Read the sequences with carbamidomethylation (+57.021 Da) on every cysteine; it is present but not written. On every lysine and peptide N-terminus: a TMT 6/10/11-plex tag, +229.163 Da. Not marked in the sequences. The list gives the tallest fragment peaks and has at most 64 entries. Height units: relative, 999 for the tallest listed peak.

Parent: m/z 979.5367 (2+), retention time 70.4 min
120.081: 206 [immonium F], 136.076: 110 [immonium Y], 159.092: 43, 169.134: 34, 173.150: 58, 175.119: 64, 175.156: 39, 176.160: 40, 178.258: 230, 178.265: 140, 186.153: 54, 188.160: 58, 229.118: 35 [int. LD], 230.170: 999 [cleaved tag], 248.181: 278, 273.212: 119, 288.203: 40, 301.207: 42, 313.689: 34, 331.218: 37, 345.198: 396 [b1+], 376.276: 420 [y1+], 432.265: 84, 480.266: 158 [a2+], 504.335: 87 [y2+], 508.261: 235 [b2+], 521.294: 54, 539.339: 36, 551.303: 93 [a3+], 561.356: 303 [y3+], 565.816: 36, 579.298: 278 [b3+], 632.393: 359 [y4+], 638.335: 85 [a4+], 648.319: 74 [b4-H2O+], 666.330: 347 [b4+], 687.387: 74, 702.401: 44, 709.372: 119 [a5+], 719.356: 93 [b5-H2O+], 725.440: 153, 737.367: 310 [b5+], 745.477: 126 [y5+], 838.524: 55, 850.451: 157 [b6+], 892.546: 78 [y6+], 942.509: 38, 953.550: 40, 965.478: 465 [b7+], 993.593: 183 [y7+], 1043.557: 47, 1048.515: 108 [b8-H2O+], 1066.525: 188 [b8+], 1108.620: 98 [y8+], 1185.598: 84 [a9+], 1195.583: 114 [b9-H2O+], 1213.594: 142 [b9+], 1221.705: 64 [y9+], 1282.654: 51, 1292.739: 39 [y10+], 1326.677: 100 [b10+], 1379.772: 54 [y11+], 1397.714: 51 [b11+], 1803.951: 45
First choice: DYASALDTFIAGQK (99%)
Mods: only the fixed ones | Elemental formula: C83[13C]8H142N18[15N]2O27 | Explained intensity: 77% | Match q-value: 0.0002 | Protein: Protein SGT1 homolog (Sugt1, A0A8C2MWC2) | Position in protein: 94-107 | Stretches of unproven order: none

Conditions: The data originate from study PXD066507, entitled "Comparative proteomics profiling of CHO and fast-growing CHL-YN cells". Sample from Cricetulus griseus. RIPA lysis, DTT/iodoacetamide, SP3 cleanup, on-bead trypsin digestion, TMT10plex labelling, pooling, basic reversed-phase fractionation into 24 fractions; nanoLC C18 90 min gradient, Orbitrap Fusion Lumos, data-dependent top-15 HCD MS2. Enzymatic digestion was performed using trypsin. Instrument used: Orbitrap Fusion Lumos. Fragmentation used: HCD.